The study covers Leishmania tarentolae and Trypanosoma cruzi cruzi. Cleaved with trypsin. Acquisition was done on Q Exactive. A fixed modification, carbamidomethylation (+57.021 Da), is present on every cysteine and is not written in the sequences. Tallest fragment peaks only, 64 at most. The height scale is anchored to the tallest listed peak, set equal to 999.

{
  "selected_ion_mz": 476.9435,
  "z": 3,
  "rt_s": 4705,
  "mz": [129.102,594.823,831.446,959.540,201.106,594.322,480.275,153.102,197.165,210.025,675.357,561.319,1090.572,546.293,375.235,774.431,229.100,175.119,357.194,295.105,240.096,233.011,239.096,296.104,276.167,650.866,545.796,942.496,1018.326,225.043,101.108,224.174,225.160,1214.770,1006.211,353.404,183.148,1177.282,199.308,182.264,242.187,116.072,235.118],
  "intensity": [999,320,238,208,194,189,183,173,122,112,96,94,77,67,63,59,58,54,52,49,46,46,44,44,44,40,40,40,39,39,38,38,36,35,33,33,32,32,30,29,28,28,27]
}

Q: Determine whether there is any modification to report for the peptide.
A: No modifications to list.

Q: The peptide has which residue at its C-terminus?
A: Arginine, i.e. R.

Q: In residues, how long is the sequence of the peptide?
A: 12 amino acid residues.

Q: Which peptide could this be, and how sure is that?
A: KLPMKGVNWVTR
Match confidence: almost certain

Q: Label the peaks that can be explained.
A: a1 = 101.108, y1 = 175.119, b2-H2O = 224.174, b2-NH3 = 225.160, b2 = 242.187, y2 = 276.167, int(PMK) = 357.194, y3 = 375.235, y8 2+ = 480.275, y9 2+ = 545.796, y4 = 561.319, y10 2+ = 594.322, y11 2+ = 650.866, y5 = 675.357, y6 = 774.431, y7 = 831.446, y8 = 959.540, y9 = 1090.572